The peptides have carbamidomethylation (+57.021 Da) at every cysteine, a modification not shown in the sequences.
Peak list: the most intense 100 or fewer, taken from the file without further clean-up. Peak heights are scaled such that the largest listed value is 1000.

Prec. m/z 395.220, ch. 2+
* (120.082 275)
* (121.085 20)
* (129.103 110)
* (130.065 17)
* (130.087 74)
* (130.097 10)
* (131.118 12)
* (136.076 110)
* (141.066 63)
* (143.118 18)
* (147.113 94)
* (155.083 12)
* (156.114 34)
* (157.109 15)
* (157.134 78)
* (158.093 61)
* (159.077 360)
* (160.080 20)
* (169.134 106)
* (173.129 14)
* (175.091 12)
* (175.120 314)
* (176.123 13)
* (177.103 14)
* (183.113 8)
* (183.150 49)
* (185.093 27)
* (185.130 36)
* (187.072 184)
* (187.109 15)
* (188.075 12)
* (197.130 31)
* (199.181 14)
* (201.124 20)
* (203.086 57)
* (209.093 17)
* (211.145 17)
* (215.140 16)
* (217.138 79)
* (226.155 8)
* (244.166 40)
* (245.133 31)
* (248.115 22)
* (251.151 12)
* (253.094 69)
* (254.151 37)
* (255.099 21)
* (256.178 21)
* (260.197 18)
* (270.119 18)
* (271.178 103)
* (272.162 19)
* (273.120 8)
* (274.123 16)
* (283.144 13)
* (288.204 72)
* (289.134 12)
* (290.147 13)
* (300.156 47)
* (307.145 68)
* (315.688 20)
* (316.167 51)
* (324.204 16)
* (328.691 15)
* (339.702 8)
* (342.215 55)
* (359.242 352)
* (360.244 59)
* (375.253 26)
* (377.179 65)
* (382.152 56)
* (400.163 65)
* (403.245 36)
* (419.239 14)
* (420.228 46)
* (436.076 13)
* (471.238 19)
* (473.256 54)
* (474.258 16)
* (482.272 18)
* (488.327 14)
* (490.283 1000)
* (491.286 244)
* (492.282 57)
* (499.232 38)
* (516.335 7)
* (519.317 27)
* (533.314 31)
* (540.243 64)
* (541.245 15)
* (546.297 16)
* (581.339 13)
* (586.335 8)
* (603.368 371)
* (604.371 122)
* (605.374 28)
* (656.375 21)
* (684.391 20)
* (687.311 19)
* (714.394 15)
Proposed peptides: {"DAIMAIR": "99%"}
PTMs: none
Chemical formula: C33H60N10O10S
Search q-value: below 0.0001
Neutral mass: 788.425 Da
Assignments:
- 157.11: y1-H2O
- 157.13: AI-CO internal
- 158.09: y1-NH3
- 159.08: a2
- 160.08: a2 M+1
- 175.09: MA-CO internal
- 175.12: y1
- 176.12: y1 M+1
- 185.13: AI internal
- 187.07: b2
- 188.08: b2 M+1
- 203.09: MA internal
- 217.14: IM-CO internal
- 245.13: IM internal
- 271.18: y2-NH3
- 272.16: a3
- 288.20: y2
- 300.16: b3
- 342.22: y3-NH3
- 359.24: y3
- 360.24: y3 M+1
- 473.26: y4-NH3
- 474.26: y4-NH3 M+1
- 490.28: y4
- 491.29: y4 M+1
- 586.34: y5-NH3
- 603.37: y5
- 604.37: y5 M+1
- 605.37: y5 M+2

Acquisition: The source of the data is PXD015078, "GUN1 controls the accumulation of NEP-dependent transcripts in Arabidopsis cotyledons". Taxon: Arabidopsis thaliana. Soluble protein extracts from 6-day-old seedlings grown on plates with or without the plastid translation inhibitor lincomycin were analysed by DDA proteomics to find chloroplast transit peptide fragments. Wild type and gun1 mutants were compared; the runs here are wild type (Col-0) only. Recorded for this sample: strain: Col-0; genotype: wild type; material: seedlings (cotyledons); treatment: lincomycin; time: 6 days after sowing; extract: soluble protein fraction. Peptides were produced with trypsin as the protease. Spectrometer: Q Exactive.